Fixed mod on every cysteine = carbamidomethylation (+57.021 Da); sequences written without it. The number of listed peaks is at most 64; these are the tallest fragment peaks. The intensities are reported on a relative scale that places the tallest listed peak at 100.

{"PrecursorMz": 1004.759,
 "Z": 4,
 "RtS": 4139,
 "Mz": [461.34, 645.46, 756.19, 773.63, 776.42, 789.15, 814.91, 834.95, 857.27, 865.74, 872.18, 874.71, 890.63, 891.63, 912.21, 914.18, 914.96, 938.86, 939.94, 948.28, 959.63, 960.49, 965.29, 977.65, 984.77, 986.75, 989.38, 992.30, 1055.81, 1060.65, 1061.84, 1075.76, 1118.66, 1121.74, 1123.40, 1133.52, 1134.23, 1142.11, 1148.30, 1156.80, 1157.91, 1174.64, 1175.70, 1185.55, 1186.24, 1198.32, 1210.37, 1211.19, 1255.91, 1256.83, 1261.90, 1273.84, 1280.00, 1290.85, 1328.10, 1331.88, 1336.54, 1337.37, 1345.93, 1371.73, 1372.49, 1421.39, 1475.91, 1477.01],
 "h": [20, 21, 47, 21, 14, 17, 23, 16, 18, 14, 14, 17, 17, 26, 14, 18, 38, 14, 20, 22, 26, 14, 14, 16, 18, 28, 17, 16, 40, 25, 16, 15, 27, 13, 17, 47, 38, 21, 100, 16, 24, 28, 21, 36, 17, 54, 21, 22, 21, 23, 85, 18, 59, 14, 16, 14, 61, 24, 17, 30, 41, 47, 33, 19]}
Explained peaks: 461.34 y4, 645.46 y6, 773.63 y7, 959.63 y9, 1060.65 y10, 1174.64 y11, 1273.84 y12, 1055.81 b21^2, 1133.52 b23^2, 1198.32 b24^2, 1280.00 b25^2, 1336.54 b26^2, 1371.73 b27^2, 1421.39 b28^2, 977.65 b12-H2O, 960.49 y9 iso1, 1061.84 y10 iso1, 1175.70 y11 iso1
Best hit: VIGVGGGGNNAVNRMIEN(+0.98)EVQGVEYIAVNTDAQALNLSK at M+1
Est. probability: 0.15
Other candidates: VIGVGGGGN(+0.98)NAVNRMIENEVQGVEYIAVNTDAQALNLSK at M+1 0.10
Observed mass: 4015.007 Da (M+1 peak)

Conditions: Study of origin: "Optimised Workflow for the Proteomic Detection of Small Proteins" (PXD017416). Source organism: Bacillus subtilis subsp. subtilis str. 168. Sample conditions: strain: 168 trp+; material: cells (intracellular proteins); extract: Lys-C digest; method: LTQ Orbitrap Elite, CID. The peptide ions were fragmented by CID. Expect fragment mass errors of up to 0.5 m/z.